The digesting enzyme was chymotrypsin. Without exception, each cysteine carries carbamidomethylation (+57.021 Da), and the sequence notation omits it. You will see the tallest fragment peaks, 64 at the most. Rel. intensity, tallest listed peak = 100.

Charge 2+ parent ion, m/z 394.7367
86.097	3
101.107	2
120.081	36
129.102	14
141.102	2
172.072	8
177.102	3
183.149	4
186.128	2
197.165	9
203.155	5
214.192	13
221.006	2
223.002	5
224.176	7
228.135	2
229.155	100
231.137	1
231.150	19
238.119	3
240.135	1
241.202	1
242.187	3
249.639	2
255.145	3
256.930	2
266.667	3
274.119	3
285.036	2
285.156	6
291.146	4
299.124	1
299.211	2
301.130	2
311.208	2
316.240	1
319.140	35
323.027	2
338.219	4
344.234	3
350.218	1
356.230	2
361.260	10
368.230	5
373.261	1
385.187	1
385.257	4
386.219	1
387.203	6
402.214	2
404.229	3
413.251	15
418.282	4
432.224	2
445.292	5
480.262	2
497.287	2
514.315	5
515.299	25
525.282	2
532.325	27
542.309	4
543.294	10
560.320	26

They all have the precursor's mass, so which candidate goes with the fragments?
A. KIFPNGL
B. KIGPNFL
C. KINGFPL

Selected: C, KINGFPL. The number of matched b and y ions is 1 for A, 2 for B and 5 for C.

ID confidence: very likely, 95%
Fragment matches: 229.155 y2+, 242.187 b2+, 356.230 b3+, 413.251 b4+, 560.320 b5+, 224.176 b2-H2O+, 338.219 b3-H2O+, 542.309 b5-H2O+, 543.294 b5-NH3+, 101.107 a1+, 214.192 a2+, 385.257 a4+, 532.325 a5+, 172.072 internal-NG, 228.135 internal-IN, 285.156 internal-ING, 319.140 internal-NGF, 432.224 internal-INGF, 86.097 imm. L/I, 120.081 imm. F